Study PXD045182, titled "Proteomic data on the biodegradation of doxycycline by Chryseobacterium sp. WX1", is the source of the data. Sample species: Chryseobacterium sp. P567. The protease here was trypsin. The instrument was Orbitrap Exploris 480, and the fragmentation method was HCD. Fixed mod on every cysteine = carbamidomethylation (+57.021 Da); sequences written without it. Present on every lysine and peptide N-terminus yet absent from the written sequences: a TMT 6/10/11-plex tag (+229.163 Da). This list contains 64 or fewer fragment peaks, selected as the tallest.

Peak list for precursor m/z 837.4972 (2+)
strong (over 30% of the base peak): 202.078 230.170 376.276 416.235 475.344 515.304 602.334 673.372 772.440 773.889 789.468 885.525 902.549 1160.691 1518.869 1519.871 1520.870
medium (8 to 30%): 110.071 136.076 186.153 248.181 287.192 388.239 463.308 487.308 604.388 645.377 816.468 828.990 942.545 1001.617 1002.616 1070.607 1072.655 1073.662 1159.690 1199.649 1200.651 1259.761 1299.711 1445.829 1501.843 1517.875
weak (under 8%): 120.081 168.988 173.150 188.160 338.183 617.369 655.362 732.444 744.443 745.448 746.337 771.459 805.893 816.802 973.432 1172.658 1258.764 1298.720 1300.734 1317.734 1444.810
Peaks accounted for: 376.276 = y1 +K; 475.344 = y2 +V; 604.388 = y3 +E; 732.444 = y4 +Q; 789.468 = y5 +G; 902.549 = y6 +L; 1001.617 = y7 +V; 1072.655 = y8 +A; 1159.690 = y9 +S; 1258.764 = y10 +V; 287.192 = b1 +G; 416.235 = b2 +E; 515.304 = b3 +V; 602.334 = b4 +S; 673.372 = b5 +A; 772.440 = b6 +V; 885.525 = b7 +L; 942.545 = b8 +G; 1070.607 = b9 +Q; 1199.649 = b10 +E; 1298.720 = b11 +V; 771.459 = y5-H2O; 655.362 = b5-H2O; 388.239 = a2; 487.308 = a3; 645.377 = a5; 744.443 = a6; 828.990 = parent-NH3²⁺; 230.170 = intact tag; 1002.616 = y7+i; 1200.651 = b10+i
Proposed peptide: GEVSAVLGQEVK
Certainty: 99%
Modifications: only the fixed ones
Chemical formula: C68[13C]8H130N16[15N]2O23
Calculated mass: 1672.9765 Da
Mass error: +2.0 ppm
Share of listed intensity explained: 60%
Cleavages seen: 11 of 11
Observed mass: 1672.980 Da